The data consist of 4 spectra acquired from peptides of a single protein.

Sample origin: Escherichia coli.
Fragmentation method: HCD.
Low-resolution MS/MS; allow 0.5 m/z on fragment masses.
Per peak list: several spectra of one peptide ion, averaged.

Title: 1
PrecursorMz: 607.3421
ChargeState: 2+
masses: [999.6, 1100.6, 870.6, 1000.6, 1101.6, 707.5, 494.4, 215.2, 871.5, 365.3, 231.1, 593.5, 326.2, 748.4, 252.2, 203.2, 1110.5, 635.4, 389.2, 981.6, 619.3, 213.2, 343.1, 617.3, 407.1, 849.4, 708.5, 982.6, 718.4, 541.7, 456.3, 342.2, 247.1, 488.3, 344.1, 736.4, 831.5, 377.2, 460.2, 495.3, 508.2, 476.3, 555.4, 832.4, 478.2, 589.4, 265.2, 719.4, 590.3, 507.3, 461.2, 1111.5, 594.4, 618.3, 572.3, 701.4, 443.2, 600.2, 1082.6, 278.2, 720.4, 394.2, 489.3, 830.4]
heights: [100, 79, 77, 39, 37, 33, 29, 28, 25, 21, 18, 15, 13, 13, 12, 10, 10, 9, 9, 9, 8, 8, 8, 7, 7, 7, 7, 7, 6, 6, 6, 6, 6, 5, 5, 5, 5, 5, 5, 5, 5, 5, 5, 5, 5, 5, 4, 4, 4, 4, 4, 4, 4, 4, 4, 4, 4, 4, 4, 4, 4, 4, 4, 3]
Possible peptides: {"ITEYNVEL(+6)VK": "99%"}
Fragment ions: 365.3 y3, 494.4 y4, 593.5 y5, 707.5 y6, 870.6 y7, 999.6 y8, 1100.6 y9, 215.2 b2, 507.3 b4, 720.4 b6, 849.4 b7, 476.3 y4-H2O, 981.6 y8-H2O, 1082.6 y9-H2O, 326.2 b3-H2O, 831.5 b7-H2O, 495.3 y4 M+1, 594.4 y5 M+1, 708.5 y6 M+1, 871.5 y7 M+1, 1000.6 y8 M+1, 1101.6 y9 M+1

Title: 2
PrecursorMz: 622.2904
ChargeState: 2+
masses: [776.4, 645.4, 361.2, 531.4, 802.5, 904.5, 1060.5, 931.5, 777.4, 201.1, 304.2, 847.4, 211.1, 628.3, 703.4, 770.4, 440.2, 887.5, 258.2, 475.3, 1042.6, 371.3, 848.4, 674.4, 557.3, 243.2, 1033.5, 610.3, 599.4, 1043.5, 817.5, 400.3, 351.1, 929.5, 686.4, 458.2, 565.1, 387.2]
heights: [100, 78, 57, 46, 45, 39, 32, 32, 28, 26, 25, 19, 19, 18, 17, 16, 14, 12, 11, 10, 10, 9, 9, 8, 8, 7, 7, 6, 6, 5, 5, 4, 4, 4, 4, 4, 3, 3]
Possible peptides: {"Q(pyro)VEGAMNGIGER": "99%"}
Fragment ions: 304.2 y2, 361.2 y3, 531.4 y5, 645.4 y6, 776.4 y7, 847.4 y8, 904.5 y9, 1033.5 y10, 211.1 b2, 599.4 b6, 770.4 b8, 628.3 y6-NH3, 887.5 y9-NH3, 440.2 a5, 777.4 y7 M+1, 848.4 y8 M+1

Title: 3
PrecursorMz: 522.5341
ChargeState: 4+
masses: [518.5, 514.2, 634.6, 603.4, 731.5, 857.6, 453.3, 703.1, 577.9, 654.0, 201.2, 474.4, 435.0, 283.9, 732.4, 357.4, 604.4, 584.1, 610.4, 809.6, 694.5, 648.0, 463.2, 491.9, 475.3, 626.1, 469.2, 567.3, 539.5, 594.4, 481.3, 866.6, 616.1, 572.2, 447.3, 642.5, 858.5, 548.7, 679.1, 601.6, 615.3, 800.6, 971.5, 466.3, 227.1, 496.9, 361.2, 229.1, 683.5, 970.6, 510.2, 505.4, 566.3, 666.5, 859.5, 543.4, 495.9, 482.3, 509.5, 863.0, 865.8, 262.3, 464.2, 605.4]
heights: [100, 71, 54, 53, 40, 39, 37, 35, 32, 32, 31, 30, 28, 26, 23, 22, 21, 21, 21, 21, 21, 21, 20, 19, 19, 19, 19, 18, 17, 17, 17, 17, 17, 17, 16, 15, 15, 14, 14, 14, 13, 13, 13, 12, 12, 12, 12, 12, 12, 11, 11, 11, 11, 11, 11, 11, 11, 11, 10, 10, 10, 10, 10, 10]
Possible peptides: {"KDILNVHTAINHQEIWR": "99%"}
Fragment ions: 361.2 y2, 474.4 y3, 603.4 y4, 731.5 y5, 435.0 y6(2+), 548.7 y8(2+), 634.6 y10(2+), 703.1 y11(2+), 809.6 y13(2+), 577.9 y14(3+), 654.0 y16(3+), 357.4 b3, 683.5 b6, 496.9 b9(2+), 610.4 b11(2+), 679.1 b12(2+), 566.3 b5-H2O, 567.3 b5-NH3, 666.5 b6-NH3, 453.3 b12(3+) or b4-NH3, 584.1 y9(2+) or b5, 604.4 y4 M+1, 732.4 y5 M+1

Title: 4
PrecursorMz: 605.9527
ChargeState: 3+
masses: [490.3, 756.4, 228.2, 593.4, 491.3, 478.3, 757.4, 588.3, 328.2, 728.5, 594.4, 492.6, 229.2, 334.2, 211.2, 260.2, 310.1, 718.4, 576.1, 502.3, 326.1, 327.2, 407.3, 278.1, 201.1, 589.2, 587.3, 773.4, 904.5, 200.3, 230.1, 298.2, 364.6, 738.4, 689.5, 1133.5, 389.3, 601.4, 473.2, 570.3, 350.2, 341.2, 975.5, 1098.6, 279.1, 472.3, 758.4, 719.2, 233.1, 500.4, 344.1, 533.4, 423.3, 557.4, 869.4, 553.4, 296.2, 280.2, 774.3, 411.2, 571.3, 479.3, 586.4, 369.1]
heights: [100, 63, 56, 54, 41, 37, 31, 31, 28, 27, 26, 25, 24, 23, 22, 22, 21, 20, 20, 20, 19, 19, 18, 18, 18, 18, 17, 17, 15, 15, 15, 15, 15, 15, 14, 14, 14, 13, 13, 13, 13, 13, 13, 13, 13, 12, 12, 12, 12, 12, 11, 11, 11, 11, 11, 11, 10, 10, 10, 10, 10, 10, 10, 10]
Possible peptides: {"E(pyro)SEYNLDNLYDAFLK": "99%"}
Fragment ions: 260.2 y2, 407.3 y3, 478.3 y4, 593.4 y5, 756.4 y6, 492.6 y8(2+), 1098.6 y9, 328.2 b3, 718.4 b6, 389.3 y3-H2O, 738.4 y6-H2O, 310.1 b3-H2O, 473.2 b4-H2O, 587.3 b5-H2O, 588.3 b5-NH3, 479.3 y4 M+1, 594.4 y5 M+1, 719.2 b6 M+1, 757.4 y6 M+1

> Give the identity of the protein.
2-isopropylmalate synthase (leuA, P09151).

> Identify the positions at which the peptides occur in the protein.
QVEGAMNGIGER (224-235), KDILNVHTAINHQEIWR (252-268), ESEYNLDNLYDAFLK (348-362), ITEYNVELVK (439-448).

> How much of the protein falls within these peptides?
Coverage 10% (54/523 residues).